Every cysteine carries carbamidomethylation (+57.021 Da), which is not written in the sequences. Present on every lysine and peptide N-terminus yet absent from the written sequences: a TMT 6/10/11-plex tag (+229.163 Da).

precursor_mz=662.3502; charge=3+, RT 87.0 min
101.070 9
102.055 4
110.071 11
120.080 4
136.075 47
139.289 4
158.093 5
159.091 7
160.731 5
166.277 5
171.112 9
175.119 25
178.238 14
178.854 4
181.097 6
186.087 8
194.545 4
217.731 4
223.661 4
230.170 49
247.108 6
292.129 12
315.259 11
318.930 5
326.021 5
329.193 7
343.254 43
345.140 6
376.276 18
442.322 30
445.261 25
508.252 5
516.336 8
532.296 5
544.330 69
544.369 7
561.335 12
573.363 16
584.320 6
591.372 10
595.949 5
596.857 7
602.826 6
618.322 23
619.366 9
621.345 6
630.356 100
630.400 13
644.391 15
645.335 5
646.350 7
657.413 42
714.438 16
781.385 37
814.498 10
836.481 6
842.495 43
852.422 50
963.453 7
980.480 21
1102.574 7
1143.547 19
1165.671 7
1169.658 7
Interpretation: GSAVLGQYQAYSEQVR [very high]
PTMs: only the fixed ones
Monoisotopic mass: 1984.0217 Da
Precursor error: +3.6 ppm
Share of listed intensity explained: 54%
Backbone bonds with an ion: 10 of 15
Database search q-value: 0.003
Precursor neutral mass: 1984.029 Da
Order taken from the database: G1-A3, S12-V15
Ions assigned:
- 101.070: imm(Q)
- 102.055: imm(E)
- 136.075: imm(Y)
- 158.093: y1-NH3
- 171.112: internal AV
- 175.119: y1
- 186.087: internal GQ
- 230.170: whole tag
- 292.129: internal QY
- 345.140: internal SEQ
- 445.261: b3
- 516.336: a4
- 544.330: b4
- 618.322: y5
- 657.413: b5
- 714.438: b6
- 781.385: y6
- 814.498: a7
- 842.495: b7
- 852.422: y7
- 963.453: y8-NH3
- 980.480: y8
- 1143.547: y9

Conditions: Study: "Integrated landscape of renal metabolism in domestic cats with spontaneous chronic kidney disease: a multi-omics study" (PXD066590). The biological source of the sample is Felis catus. Sample conditions: material: kidney cortex. The proteins had been digested by trypsin. Which instrument? Orbitrap Fusion Lumos.